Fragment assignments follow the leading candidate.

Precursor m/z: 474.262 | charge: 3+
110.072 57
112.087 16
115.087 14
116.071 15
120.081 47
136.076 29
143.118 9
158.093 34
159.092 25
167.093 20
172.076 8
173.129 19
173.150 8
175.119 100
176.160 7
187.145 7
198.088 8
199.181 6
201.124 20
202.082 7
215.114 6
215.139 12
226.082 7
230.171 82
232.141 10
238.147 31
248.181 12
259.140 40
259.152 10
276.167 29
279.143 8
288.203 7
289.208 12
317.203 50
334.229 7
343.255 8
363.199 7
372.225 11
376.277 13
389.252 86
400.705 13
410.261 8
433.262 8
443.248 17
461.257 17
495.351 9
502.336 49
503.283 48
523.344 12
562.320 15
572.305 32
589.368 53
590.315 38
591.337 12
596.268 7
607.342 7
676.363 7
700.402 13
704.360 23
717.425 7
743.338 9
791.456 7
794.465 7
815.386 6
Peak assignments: y1 +R (175.119); y2 +T (276.167); y3 +L (389.252); y4 +I (502.336); y5 +S (589.368); y6 +Q (717.425); b1 +(tmt)-S (317.203); b2 +W (503.283); b3 +S (590.315); b4 +N (704.360); y1-17 (158.093); y2-17 (259.140); y3-17 (372.225); y6-17 (700.402); b3-18 (572.305); b5-17 (815.386); a1 (289.208); a3 (562.320); a4 (676.363); internal SI-28 (173.129); internal LT-28 (187.145); internal SI (201.124); internal SN (202.082); internal LT (215.139); imm. R-17 (112.087); imm. W (159.092); tag ion (230.171)
Best candidate: (tmt)-SWSNQSILTR (99%)
Elemental formula: C59[13C]4H102N17[15N]O19; Bonds covered: 9 of 9; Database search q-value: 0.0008; Precursor neutral mass: 1419.764 Da; Order not shown by the fragments: none

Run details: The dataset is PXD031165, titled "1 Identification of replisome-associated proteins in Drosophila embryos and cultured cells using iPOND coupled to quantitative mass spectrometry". Sample species: Drosophila melanogaster. The sample: extract: iPOND streptavidin pull-down of EdU-labelled nascent chromatin; multiplexed conditions: EdU pulse and thymidine chase replicates. Peptides were generated by digestion with trypsin. Fragment ions were generated by HCD.